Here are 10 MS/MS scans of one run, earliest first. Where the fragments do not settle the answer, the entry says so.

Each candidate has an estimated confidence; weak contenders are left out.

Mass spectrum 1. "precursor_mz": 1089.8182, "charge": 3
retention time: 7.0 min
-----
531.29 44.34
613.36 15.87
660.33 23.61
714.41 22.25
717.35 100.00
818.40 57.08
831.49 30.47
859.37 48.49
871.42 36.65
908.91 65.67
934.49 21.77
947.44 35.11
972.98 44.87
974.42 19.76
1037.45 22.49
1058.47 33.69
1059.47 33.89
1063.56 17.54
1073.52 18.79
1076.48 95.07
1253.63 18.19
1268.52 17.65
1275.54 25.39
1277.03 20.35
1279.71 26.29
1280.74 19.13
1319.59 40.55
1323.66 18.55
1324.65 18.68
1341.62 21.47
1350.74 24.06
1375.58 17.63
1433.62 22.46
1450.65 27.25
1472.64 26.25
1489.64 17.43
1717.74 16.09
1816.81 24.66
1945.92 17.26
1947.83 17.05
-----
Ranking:
  TLEGVLTGYDEYMNMVMGSVEETGEELNR picked at isotope +1, 0.99
Mods: none; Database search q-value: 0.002; Observed mass: 3266.433 Da (M+1 peak)
Peak assignments: 717.35 y6 | 1076.48 y9 | 818.40 y7 | 531.29 y4 | 1319.59 y12 | 947.44 y8 | 1059.47 y9-NH3 | 1058.47 y9-H2O | 1450.65 y13 | 1472.64 b13 | 1816.81 b16 | 660.33 y5 | 1433.62 y25 2+ | 714.41 b7 | 934.49 b9 | 1341.62 b12 | 1277.03 y22 2+ | 1268.52 y22-NH3 2+ | 1375.58 y24-NH3 2+ | 1947.83 b17 | 1717.74 b15 | 613.36 b6

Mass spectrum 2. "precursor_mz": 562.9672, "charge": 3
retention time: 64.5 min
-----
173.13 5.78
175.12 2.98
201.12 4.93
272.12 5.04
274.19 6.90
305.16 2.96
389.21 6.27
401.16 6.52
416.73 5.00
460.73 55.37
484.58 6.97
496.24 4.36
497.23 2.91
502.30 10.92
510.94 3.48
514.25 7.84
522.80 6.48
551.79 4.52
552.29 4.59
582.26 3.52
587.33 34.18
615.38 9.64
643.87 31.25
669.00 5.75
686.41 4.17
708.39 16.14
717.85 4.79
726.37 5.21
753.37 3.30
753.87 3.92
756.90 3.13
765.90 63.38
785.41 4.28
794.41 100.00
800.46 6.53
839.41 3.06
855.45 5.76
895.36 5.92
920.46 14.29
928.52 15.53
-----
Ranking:
  VGEEVEIVGIRETQ[Deamidated]K, 0.70
Observed mass: 1685.880 Da
Peak assignments: 794.41 y14 2+ | 765.90 y13 2+ | 587.33 y10 2+ | 514.25 b5 | 522.80 y9 2+ | 416.73 y7 2+ | 496.24 b5-H2O | 785.41 y14-H2O 2+ | 510.94 y13 3+ | 756.90 y13-H2O 2+

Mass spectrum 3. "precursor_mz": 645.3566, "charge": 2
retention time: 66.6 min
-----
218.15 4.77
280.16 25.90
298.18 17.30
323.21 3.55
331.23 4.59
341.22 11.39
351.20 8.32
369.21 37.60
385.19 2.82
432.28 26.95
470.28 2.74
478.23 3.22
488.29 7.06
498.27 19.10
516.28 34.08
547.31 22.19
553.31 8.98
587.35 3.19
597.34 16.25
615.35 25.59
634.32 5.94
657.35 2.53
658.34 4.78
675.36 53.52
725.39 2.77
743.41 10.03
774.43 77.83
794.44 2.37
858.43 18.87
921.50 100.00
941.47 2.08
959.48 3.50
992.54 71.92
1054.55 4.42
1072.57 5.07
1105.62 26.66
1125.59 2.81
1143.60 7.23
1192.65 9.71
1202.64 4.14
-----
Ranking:
  PSIAFVQDTIAK, 0.99
Mods: none; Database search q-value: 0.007; Observed mass: 1288.699 Da
Peak assignments: 921.50 y8 | 774.43 y7 | 992.54 y9 | 675.36 y6 | 369.21 b4 | 516.28 b5 | 432.28 y4 | 1105.62 y10 | 280.16 b3-H2O | 615.35 b6 | 547.31 y5 | 498.27 b5-H2O | 858.43 b8 | 298.18 b3 | 597.34 b6-H2O | 341.22 a4 | 743.41 b7 | 1192.65 y11 | 553.31 y10 2+ | 351.20 b4-H2O | 1143.60 b11 | 488.29 a5 | 1072.57 b10 | 658.34 y6-NH3 | 218.15 y2 | 331.23 y3 | 1054.55 b10-H2O | 959.48 b9 | 587.35 a6 | 1125.59 b11-H2O | 725.39 b7-H2O | 657.35 y6-H2O | 941.47 b9-H2O

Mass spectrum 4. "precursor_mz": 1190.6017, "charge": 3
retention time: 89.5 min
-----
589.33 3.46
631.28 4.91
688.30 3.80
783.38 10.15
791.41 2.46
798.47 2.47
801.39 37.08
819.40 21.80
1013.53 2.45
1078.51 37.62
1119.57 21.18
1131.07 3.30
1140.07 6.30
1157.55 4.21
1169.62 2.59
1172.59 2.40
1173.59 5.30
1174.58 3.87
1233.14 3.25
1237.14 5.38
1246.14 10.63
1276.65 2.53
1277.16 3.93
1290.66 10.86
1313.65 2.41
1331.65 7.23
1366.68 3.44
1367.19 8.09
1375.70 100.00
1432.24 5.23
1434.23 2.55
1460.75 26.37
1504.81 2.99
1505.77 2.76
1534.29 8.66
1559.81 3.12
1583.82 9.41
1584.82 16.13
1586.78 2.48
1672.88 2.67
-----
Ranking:
  AGSGGATFGIPTSAGVPDAVVHDTIVLPYNDTEALR picked at isotope +1, 0.90
Mods: none; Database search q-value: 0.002; Observed mass: 3568.783 Da (M+1 peak)
Peak assignments: 1375.70 y26 2+ | 1078.51 y9 | 801.39 b10-H2O | 1460.75 y28 2+ | 819.40 b10 | 1119.57 y20 2+ | 1584.82 y30 2+ | 1290.66 y11 | 1246.14 b27 2+ | 1534.29 y29 2+ | 1367.19 b29-H2O 2+ | 1331.65 b16 | 1140.07 b25 2+ | 1237.14 b27-H2O 2+ | 1173.59 y10-H2O | 1432.24 y27 2+ | 631.28 b8-H2O | 1157.55 b14-H2O | 1174.58 y10-NH3 | 688.30 b9-H2O | 589.33 y5 | 1366.68 y26-H2O 2+ | 1131.07 b25-H2O 2+ | 1233.14 y23 2+ | 1504.81 y13 | 1276.65 y24 2+ | 791.41 a10 | 1013.53 y18 2+ | 1313.65 b16-H2O

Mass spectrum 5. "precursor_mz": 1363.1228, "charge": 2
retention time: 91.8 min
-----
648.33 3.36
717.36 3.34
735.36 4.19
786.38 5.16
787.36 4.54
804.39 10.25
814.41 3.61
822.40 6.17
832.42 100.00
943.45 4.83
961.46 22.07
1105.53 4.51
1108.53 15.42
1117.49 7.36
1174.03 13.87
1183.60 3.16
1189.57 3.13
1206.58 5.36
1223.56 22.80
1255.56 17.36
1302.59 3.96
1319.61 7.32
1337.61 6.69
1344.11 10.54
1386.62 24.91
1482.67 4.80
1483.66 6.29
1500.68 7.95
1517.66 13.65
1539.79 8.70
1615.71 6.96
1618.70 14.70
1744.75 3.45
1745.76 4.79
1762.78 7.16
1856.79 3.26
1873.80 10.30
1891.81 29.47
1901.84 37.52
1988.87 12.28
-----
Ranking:
  NVYIGTSSPWTMYDFQ[Deamidated]PGTAEVMK picked at isotope +2, 0.90
Mods: deamidation on Q16; Observed mass: 2724.231 Da (M+2 peak)
Peak assignments: 832.42 y8 | 1901.84 y16 | 1891.81 b16 | 1386.62 y12 | 1223.56 y11 | 961.46 y9 | 1255.56 y22 2+ | 1108.53 y10 | 1618.70 y14 | 1174.03 y21 2+ | 1517.66 y13 | 1988.87 b17 | 1873.80 b16-H2O | 804.39 b8-H2O | 1500.68 b13 | 1117.49 y20 2+ | 1319.61 b12-H2O | 1762.78 b15 | 1615.71 b14 | 1337.61 b12 | 1483.66 b13-NH3 | 822.40 b8 | 1206.58 b11 | 943.45 y9-H2O | 1482.67 b13-H2O | 1745.76 b15-NH3 | 1105.53 b10 | 735.36 b7 | 814.41 y8-H2O | 1744.75 b15-H2O | 648.33 b6 | 717.36 b7-H2O

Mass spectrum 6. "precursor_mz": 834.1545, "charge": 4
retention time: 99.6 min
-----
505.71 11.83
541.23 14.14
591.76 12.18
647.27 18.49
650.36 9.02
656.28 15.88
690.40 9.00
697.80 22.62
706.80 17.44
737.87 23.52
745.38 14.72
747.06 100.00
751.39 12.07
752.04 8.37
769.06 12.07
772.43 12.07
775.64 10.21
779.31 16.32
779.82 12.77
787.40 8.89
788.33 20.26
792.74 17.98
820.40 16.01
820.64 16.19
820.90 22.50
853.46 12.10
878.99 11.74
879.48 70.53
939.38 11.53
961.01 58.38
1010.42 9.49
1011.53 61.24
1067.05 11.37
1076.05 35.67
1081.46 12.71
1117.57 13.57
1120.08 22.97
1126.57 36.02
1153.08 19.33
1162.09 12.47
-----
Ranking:
  SEKGSMGFDAATETYVDMIQ[Deamidated]AGIIDPTKVTR picked at isotope +1, 0.70
Observed mass: 3332.589 Da (M+1 peak)
Peak assignments: 879.48 y16 2+ | 1011.53 y18 2+ | 961.01 y17 2+ | 1126.57 y20 2+ | 1076.05 y19 2+ | 697.80 b14-H2O 2+ | 788.33 b15 2+ | 1153.08 y21-H2O 2+ | 647.27 b13-H2O 2+ | 706.80 b14 2+ | 656.28 b13 2+ | 541.23 b11 2+ | 1117.57 y20-H2O 2+ | 779.82 b15-NH3 2+ | 1081.46 b11 | 1162.09 y21 2+ | 591.76 b12 2+ | 751.39 y20 3+ | 772.43 y14 2+ | 505.71 b10 2+ | 939.38 b9 | 1067.05 y19-H2O 2+ | 1010.42 b10 | 650.36 y12 2+

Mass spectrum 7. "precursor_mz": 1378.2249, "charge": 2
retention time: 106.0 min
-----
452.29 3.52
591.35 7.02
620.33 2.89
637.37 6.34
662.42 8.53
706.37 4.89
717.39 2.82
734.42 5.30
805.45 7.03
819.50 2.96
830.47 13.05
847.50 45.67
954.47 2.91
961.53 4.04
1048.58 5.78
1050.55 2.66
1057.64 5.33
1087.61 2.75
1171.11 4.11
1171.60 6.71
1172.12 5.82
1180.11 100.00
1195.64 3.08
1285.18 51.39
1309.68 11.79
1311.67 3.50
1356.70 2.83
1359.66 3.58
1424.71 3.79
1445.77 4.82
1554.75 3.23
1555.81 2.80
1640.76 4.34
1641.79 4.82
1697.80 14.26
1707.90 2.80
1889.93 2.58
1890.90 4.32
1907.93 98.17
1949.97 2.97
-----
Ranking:
  ANPIPIQIPIGSEDNFSGVVDLVTMK picked at isotope +1, 0.99
Mods: none; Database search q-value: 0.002; Observed mass: 2754.435 Da (M+1 peak)
Peak assignments: 1180.11 y22 2+ | 1907.93 y18 | 1285.18 y24 2+ | 847.50 b8 | 1697.80 y16 | 830.47 b8-NH3 | 1309.68 y12 | 662.42 internal PIPIQI | 805.45 y7 | 591.35 y5 | 1171.60 y22-NH3 2+ | 1048.58 y10 | 1057.64 b10 | 734.42 b7 | 706.37 y6 | 1445.77 b14 | 1640.76 y15 | 1890.90 y18-NH3 | 1171.11 y22-H2O 2+ | 961.53 y9 | 1424.71 y13 | 452.29 internal IPIQ | 1195.64 y11 | 1949.97 b19 | 819.50 a8 | 954.47 y18 2+ | 717.39 b7-NH3 | 1889.93 y18-H2O

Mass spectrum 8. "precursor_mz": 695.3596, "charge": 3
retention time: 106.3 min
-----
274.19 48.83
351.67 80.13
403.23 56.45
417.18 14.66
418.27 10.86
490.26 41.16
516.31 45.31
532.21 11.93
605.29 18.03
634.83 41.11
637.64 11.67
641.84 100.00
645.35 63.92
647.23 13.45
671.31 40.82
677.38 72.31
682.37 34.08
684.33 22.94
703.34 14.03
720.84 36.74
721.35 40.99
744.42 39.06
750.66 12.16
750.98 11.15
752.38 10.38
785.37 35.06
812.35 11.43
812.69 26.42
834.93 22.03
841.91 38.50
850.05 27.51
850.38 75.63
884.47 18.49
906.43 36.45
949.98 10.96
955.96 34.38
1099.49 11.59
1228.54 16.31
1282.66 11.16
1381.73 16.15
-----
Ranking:
  LLSDLVHDLFQ[Deamidated]VPDSEVR picked at isotope +1, 0.70
Observed mass: 2083.057 Da (M+1 peak)
Peak assignments: 641.84 b11 2+ | 351.67 y6 2+ | 403.23 y3 | 274.19 y2 | 490.26 y4 | 682.37 b12-H2O 2+ | 684.33 y6-H2O | 605.29 y5 | 1381.73 b12 | 1282.66 b11

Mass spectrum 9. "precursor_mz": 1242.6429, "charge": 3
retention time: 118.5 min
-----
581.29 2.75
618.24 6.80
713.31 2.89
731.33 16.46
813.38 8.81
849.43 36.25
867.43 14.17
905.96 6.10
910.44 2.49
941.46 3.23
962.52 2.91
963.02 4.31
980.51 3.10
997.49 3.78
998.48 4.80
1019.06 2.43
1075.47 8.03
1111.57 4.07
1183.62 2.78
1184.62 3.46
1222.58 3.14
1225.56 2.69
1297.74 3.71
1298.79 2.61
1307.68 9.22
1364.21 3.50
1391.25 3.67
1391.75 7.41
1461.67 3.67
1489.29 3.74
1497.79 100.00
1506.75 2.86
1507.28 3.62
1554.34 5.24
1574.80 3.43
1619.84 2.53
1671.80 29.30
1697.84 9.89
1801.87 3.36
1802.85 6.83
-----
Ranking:
  MLDEQ[Deamidated]IPLGLTFDDVILIPQYSELLPHEVETR picked at isotope +1, 0.90
Mods: deamidation on Q5; Observed mass: 3724.907 Da (M+1 peak)
Peak assignments: 1497.79 y26 2+ | 849.43 y14 2+ | 1671.80 b15-NH3 | 731.33 b6 | 867.43 y7 | 1697.84 y14 | 1307.68 y22 2+ | 618.24 b5 | 905.96 y15 2+ | 1554.34 y27 2+ | 998.48 b9 | 963.02 y16 2+ isotope | 1111.57 b10 | 1489.29 y26-NH3 2+ | 1364.21 y23 2+ | 1801.87 b16 | 941.46 b8 | 980.51 y8 | 962.52 y16 2+ | 713.31 b6-H2O | 1183.62 y20 2+ | 1019.06 y17 2+

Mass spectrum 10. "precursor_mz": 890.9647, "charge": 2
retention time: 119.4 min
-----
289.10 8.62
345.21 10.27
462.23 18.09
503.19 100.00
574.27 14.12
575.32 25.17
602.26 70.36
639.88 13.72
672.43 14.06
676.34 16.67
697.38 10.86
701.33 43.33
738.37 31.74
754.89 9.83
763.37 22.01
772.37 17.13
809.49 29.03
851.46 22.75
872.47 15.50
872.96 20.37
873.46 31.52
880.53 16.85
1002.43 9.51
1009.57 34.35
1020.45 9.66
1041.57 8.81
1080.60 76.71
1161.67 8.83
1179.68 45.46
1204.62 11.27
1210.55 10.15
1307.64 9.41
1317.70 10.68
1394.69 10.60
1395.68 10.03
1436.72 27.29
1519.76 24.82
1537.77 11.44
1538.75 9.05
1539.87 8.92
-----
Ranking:
  SLAISGDGQVLYIADTR picked at isotope +2, 0.85
Mods: none; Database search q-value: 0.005; Observed mass: 1779.915 Da (M+2 peak)
Peak assignments: 738.37 y6 | 575.32 y5 | 851.46 y7 | 462.23 y4 | 1204.62 b12 | 1317.70 b13 | 1394.69 y13 | 1041.57 b11

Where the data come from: Protease for the digest: trypsin. These are CID spectra acquired on LTQ Orbitrap Velos.